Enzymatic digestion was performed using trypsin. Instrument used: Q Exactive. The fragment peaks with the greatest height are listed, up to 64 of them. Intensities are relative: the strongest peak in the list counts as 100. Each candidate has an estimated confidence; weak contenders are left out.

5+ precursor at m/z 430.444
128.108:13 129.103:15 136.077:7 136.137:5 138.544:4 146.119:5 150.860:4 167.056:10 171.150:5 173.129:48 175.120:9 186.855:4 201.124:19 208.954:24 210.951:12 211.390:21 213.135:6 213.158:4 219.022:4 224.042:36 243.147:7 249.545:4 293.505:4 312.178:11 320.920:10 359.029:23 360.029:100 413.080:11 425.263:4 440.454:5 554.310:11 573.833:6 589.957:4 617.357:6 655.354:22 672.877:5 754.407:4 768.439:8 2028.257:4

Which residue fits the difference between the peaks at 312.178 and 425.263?
gap=113.085; residue=leucine or isoleucine (L/I); residue mass=113.084

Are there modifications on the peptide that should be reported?
Modifications to report: none.

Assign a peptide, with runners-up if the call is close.
VTVVNKYPTHQIITELHR (high)

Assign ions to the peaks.
immonium Y: 136.077
a2: 173.129
y1: 175.120
b2: 201.124
y3++: 213.135
y2: 312.178
y3: 425.263
y4: 554.310
y5: 655.354
y11++: 672.877
y12++: 754.407
y6: 768.439